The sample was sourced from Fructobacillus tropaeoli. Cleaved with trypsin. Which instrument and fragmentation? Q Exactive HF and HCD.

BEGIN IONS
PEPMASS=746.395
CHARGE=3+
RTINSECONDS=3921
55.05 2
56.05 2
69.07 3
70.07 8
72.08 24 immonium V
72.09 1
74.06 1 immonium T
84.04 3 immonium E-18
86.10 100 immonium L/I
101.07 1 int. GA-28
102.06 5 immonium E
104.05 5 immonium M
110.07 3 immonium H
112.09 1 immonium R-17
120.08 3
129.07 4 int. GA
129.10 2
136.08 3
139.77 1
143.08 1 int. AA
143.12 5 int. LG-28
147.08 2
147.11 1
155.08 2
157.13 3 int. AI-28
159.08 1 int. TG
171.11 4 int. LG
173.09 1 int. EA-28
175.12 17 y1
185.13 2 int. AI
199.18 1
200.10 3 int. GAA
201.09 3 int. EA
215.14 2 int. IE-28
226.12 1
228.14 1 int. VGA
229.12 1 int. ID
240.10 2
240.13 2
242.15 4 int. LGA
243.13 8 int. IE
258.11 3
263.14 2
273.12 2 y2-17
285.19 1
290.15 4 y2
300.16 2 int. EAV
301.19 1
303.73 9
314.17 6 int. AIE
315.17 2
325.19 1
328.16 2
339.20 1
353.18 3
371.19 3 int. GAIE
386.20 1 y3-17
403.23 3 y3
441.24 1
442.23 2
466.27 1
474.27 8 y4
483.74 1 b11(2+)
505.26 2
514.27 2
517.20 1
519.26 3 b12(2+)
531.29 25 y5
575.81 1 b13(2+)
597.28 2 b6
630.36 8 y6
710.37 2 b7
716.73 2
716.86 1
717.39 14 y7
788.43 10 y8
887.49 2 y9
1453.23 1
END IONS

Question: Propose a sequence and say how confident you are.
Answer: {"GMTGHLLGAAGAIEAVASVGAIDR": "firm, 99%"}

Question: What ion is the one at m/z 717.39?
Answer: m/z 717.39 is labelled y7, which refers to the last 7 residues (SVGAIDR), charge 1+.